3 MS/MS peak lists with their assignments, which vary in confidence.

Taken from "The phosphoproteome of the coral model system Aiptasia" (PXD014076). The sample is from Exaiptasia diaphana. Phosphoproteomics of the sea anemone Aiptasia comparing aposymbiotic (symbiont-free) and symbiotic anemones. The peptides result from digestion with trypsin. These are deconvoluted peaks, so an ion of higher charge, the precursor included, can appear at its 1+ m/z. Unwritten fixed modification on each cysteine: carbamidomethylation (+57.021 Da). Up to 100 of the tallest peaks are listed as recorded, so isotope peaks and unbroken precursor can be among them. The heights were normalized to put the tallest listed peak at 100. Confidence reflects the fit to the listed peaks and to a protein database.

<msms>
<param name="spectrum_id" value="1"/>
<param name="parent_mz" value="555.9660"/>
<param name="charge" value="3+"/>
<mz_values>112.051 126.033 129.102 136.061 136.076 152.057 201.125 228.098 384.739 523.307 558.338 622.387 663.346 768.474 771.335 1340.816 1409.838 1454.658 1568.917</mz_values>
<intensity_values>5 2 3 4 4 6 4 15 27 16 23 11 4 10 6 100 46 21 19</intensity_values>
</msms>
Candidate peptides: {"SAS[+79.9663]PPIKHPIAQAIR": "likely, 65%", "S[+79.9663]ASPPIKHPIAQAIR": "unlikely, 20%"}
Peak assignments under the best match: 228.098 is b3-H3PO4; 384.739 is y7^2; 523.307 is precursor-H3PO4^3; 558.338 is y5; 622.387 is y11^2; 768.474 is y7; 1340.816 is y12; 1409.838 is y13-H3PO4

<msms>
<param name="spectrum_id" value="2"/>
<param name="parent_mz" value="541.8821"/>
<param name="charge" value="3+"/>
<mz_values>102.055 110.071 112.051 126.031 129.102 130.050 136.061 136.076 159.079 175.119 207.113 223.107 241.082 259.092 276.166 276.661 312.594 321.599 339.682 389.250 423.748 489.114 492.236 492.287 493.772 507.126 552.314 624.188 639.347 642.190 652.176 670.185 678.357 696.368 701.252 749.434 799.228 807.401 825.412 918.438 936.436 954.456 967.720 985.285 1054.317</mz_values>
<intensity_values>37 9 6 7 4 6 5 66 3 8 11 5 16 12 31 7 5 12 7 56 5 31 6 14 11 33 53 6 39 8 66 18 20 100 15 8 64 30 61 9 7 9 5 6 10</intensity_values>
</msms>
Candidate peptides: {"HS[+79.9663]DSYEEGSYLTR": "confident, 98%"}
Peak assignments: 102.055 is E immonium; 110.071 is H immonium; 136.076 is Y immonium; 175.119 is y1; 241.082 is internal-EE-H2O; 259.092 is internal-EE; 276.166 is y2; 276.661 is y4^2; 339.682 is y6-H2O^2; 389.250 is y3; 489.114 is b4-H2O; 507.126 is b4; 552.314 is y4; 639.347 is y5; 642.190 is a5; 652.176 is b5-H2O; 670.185 is b5; 678.357 is y6-H2O; 696.368 is y6; 701.252 is b6-H3PO4; 799.228 is b6; 807.401 is y7-H2O; 825.412 is y7; 936.436 is y8-H2O; 954.456 is y8; 985.285 is b8; 1054.317 is b9-H2O

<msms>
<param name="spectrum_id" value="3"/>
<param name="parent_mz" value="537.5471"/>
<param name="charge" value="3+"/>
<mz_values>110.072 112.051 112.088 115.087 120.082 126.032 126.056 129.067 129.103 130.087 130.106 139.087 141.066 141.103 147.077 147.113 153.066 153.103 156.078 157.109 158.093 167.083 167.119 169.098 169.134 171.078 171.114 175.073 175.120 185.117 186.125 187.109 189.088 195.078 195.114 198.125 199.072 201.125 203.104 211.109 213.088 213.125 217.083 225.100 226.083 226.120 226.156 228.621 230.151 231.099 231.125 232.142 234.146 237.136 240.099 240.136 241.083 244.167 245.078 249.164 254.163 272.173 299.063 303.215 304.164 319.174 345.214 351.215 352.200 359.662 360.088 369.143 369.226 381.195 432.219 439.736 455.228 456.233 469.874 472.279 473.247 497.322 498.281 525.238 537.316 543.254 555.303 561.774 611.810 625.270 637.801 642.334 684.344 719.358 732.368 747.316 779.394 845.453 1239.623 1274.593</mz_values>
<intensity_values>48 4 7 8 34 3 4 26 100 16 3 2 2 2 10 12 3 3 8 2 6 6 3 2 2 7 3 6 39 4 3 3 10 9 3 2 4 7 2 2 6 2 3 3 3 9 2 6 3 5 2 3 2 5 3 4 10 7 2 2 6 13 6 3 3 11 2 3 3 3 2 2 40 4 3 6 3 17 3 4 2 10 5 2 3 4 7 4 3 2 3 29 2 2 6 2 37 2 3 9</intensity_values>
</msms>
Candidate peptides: {"SSS[+79.9663]M[+15.9949]DEVHSVHSGR": "probable, 85%", "S[+79.9663]SSM[+15.9949]DEVHSVHSGR": "unlikely, 5%", "SS[+79.9663]SM[+15.9949]DEVHSVHSGR": "unlikely, 5%"}
Peak assignments under the best match: 110.072 is H immonium; 112.088 is R-NH3 immonium; 147.077 is a2; 157.109 is y1-H2O; 158.093 is y1-NH3; 175.073 is b2; 175.120 is y1; 228.621 is y4^2; 232.142 is y2; 319.174 is y3; 381.195 is y7-H2O^2; 439.736 is y8^2; 456.233 is y4; 555.303 is y5; 561.774 is y10^2; 642.334 is y6; 779.394 is y7